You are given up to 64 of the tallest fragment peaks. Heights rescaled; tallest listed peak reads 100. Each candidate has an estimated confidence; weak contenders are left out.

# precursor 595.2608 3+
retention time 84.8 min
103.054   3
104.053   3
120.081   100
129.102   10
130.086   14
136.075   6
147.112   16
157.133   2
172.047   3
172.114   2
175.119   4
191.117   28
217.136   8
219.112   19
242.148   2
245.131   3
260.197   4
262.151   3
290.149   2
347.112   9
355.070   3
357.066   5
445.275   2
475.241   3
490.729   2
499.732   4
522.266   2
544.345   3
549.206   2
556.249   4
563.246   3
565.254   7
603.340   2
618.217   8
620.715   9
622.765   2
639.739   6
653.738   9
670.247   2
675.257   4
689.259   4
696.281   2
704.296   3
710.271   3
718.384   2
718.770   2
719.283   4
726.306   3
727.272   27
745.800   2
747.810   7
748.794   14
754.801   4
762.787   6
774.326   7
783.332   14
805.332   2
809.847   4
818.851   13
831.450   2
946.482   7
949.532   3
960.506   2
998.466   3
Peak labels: -
Best candidate: no reliable match
Neutral mass: 1782.761 Da

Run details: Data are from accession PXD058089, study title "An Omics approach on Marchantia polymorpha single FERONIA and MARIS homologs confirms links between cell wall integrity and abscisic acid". The biological source of the sample is Marchantia polymorpha. Experimental condition: run type: fraction series; material: thallus with rhizoids; pooled conditions: Tak-1, Tak-2, Mpfer-1, Mpmri-1; extract: strong cation exchange fractionation; fraction: SCX fraction 6. The digesting enzyme was trypsin. MS instrument: Q Exactive Plus | fragmentation: HCD.